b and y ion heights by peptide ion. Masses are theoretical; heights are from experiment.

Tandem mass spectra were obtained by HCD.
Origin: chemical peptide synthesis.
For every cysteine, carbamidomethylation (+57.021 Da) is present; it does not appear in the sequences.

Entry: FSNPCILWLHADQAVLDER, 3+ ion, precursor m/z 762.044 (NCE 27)
175.119 4 y1
235.108 11 b2
304.162 25 y2
349.151 6 b3
419.188 3 y3
446.203 1 b4
532.273 6 y4
577.283 11 y10^2
631.341 5 y5
633.826 6 y11^2
634.816 1 b10^2
670.334 5 b11^2
702.378 5 y6
719.318 1 b6
726.865 16 y12^2
727.848 4 b12^2
783.407 25 y13^2
830.437 6 y7
839.949 12 y14^2
919.965 13 y15^2
945.464 7 y8
968.491 100 y16^2
1016.501 13 y9
1025.512 14 y17^2
1069.028 8 y18^2
1153.560 12 y10
1266.644 6 y11
1268.625 1 b10
1452.723 4 y12
1565.807 2 y13

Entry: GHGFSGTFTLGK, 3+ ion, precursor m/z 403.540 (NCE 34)
147.113 23 y1
195.088 53 b2
204.134 100 y2
252.109 26 b3
317.218 49 y3
399.178 9 b4
418.266 52 y4
486.210 8 b5
543.231 21 b6
565.334 19 y5
644.279 10 b7
666.382 2 y6

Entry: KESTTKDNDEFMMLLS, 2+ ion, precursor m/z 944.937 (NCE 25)
219.134 5 y2
258.145 2 b2
332.218 2 y3
345.177 2 b3
446.225 1 b4
463.258 3 y4
547.272 3 b5
594.299 1 y5
648.291 4 b11^2
675.367 3 b6
713.811 19 b12^2
779.332 53 b13^2
790.394 3 b7
835.874 100 b14^2
870.410 2 y7
892.416 67 b15^2
904.437 1 b8
1019.464 3 b9
1148.507 3 b10
1295.575 2 b11
1426.615 3 b12

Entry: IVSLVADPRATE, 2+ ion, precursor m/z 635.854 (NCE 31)
148.060 13 y1
213.160 23 b2
300.192 27 b3
413.276 6 b4
429.719 1 y8^2
512.344 2 b5
573.299 100 y5
579.312 1 y11^2
688.326 4 y6
698.408 1 b7
759.363 20 y7
858.432 36 y8
971.516 5 y9
1058.548 24 y10
1157.616 1 y11

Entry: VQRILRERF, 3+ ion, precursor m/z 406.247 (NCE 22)
166.086 54 y1
228.134 38 b2
304.169 13 y4^2
322.187 61 y2
360.711 20 y5^2
383.756 70 b6^2
417.253 71 y6^2
448.277 100 b7^2
451.230 54 y3
495.304 23 y7^2
559.333 39 y8^2

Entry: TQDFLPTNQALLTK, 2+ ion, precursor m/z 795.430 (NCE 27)
147.113 2 y1
230.114 25 b2
248.160 5 y2
345.140 30 b3
361.245 4 y3
474.329 3 y4
492.209 22 b4
493.287 4 y9^2
545.366 2 y5
549.830 1 y10^2
605.293 14 b5
623.364 1 y11^2
673.424 1 y6
702.346 1 b6
744.906 1 y13^2
787.467 2 y7
888.515 2 y8
985.568 100 y9
1045.495 1 b9
1098.652 13 y10
1116.532 1 b10
1229.616 1 b11
1245.720 6 y11
1360.747 12 y12
1443.748 1 b13

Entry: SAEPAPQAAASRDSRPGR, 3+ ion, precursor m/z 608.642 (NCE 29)
159.076 32 b2
175.119 2 y1
286.667 24 y5^2
288.119 15 b3
329.193 1 y3
456.209 3 b5
536.784 1 y10^2
572.326 4 y5
684.858 34 y13^2
720.377 9 y14^2
768.903 100 y15^2
833.424 11 y16^2
1252.592 3 b13